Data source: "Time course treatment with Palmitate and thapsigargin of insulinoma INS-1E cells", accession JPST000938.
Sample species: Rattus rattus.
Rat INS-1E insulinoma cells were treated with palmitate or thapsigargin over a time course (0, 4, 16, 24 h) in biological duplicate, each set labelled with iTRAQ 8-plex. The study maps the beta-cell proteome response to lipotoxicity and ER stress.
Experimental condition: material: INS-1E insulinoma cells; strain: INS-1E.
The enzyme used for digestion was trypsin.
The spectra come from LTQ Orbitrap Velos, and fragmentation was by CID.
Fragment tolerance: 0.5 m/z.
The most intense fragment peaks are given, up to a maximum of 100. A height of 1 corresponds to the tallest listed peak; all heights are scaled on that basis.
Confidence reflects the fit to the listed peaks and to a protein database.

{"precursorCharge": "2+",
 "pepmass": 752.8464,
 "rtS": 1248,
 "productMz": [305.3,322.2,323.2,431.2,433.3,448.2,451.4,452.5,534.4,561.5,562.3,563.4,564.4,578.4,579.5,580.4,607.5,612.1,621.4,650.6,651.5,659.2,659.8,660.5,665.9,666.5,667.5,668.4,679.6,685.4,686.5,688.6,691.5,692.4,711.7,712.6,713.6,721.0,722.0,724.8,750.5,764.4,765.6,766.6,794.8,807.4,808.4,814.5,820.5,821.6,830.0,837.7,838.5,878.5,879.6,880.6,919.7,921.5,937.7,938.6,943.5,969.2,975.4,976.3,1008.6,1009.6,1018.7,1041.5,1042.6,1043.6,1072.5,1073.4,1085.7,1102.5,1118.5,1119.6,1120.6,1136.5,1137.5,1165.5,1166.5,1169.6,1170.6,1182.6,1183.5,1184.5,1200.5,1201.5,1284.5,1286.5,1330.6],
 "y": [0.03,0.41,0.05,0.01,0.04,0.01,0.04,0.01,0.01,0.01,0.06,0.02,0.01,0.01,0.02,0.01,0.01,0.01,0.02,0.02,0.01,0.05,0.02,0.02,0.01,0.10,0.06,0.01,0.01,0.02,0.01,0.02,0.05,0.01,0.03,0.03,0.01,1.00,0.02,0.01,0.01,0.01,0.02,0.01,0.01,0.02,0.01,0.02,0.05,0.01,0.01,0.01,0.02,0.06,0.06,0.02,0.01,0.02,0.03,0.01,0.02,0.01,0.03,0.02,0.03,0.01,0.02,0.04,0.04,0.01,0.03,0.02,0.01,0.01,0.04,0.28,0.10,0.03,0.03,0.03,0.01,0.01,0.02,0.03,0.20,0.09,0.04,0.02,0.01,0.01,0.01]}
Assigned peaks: y2 = 322.2 | b7 = 1183.5 | b7 isotope = 1184.5 | b2 = 562.3 | b3 = 691.5 | b4 = 820.5 | b1 = 433.3 | y2-NH3 = 305.3 | y8 = 1072.5 | b7-H2O = 1165.5 | y5 = 685.4 | y7 = 943.5 | y6 = 814.5 | b2 isotope = 563.4 | y8 isotope = 1073.4 | b4 isotope = 821.6 | b3 isotope = 692.4 | y5 isotope = 686.5
Candidates, best first:
* (itraq8)-QEEETM(ox)DFR | 99%
Molecular formula: C55[13C]7H97N16[15N]O24S | Monoisotopic mass: 1503.6818 Da | Cleavages seen: 5 of 8 | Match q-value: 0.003 | Precursor neutral mass: 1503.678 Da | Residues the ladder does not order: T5-D7, F8-R9